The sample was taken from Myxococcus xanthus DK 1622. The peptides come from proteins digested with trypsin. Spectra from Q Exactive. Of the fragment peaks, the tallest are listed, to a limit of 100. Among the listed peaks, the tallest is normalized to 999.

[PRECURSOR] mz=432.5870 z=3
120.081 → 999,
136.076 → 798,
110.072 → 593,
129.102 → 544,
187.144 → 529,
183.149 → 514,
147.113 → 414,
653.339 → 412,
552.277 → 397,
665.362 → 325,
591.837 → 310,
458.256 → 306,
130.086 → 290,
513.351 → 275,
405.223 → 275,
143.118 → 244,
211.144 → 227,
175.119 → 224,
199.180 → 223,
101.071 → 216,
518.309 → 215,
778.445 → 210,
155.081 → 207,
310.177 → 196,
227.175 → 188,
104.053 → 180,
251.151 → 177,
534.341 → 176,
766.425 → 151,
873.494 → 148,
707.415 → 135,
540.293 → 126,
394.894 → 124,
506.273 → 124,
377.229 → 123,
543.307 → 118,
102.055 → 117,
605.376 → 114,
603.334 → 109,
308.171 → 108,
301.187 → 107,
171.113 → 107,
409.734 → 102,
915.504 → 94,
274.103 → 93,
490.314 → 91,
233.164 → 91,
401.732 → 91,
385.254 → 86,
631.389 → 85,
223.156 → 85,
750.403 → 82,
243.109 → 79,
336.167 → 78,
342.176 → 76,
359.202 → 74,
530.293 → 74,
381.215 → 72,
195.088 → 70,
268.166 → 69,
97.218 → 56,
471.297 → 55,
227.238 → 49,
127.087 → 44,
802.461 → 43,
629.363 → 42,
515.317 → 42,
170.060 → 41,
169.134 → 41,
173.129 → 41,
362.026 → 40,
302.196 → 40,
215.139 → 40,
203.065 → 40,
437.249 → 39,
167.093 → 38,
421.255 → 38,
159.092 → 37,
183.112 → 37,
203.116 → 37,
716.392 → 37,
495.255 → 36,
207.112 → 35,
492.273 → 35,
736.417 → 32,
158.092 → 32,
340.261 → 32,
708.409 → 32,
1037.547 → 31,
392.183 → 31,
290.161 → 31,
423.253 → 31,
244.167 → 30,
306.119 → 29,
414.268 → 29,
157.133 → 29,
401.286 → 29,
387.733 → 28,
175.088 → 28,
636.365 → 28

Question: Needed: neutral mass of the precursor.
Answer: With 1.00728 as the proton mass, (m/z − 1.00728) × 3 = 1294.739 Da.

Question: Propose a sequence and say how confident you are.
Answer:
  LPGLHLIGNAYK - almost certain

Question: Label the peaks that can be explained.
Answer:
mz,ion
110.07,imm(H)
129.10,y(1)-H2O
130.09,y(1)-NH3
136.08,imm(Y)
147.11,y(1)
183.15,a(2)
211.14,b(2)
243.11,GNA internal
268.17,b(3)
308.17,GLH internal
310.18,y(2)
381.22,y(3)
394.89,y(11) 3+
405.22,PGLH internal
421.26,GLHL internal
458.26,y(8) 2+
490.31,a(5)
495.26,y(4)
518.31,b(5)
543.31,y(10) 2+
552.28,y(5)
591.84,y(11) 2+
631.39,b(6)
665.36,y(6)
778.45,y(7)
915.50,y(8)